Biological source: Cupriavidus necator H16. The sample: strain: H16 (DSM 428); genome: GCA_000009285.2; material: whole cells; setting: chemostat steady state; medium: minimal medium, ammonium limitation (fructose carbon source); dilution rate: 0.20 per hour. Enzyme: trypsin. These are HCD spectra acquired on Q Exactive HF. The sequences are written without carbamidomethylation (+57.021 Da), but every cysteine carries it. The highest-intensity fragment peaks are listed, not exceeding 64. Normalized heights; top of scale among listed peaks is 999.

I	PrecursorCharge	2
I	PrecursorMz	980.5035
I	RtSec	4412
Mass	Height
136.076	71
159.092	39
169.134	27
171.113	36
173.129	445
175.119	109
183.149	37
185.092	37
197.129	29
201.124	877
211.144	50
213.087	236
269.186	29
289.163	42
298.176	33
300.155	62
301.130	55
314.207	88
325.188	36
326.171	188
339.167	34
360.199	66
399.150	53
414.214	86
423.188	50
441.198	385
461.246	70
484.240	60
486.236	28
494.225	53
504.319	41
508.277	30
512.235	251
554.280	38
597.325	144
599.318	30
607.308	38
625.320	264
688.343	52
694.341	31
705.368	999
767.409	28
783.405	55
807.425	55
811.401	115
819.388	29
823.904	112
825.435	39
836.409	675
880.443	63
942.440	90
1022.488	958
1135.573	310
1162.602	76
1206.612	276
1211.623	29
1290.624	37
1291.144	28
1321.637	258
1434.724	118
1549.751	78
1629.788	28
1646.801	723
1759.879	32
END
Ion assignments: 159.092: Imm-W; 173.129: a2; 175.119: y1; 183.149: int IP-CO; 185.092: int PD-CO; 201.124: b2; 211.144: int IP; 213.087: int PD; 289.163: y2; 300.155: int LDA; 314.207: b3; 326.171: int IPD; 360.199: y3; 441.198: int PDLD; 461.246: y4; 486.236: int DALW; 508.277: b5-H2O; 512.235: int PDLDA; 625.320: int PDLDAL; 688.343: y6-NH3; 705.368: y6; 807.425: b8-H2O; 819.388: y7-NH3; 823.904: y14++; 825.435: b8; 836.409: y7; 880.443: y15++; 1022.488: y8; 1135.573: y9; 1206.612: y10; 1321.637: y11; 1434.724: y12; 1549.751: y13; 1629.788: y14-NH3; 1646.801: y14; 1759.879: y15
Plausible peptides: {"TVIPDLDALWMPFTANR": "very high, 99%"}
PTMs: none
Chemical formula: C90H138N22O25S
Share of listed intensity explained: 85%
Protein match: Aspartate aminotransferase family protein (aptA, Q0KEZ8)
Organism: Cupriavidus necator
Neutral mass: 1958.992 Da
Order taken from the database: T1-V2, P12-F13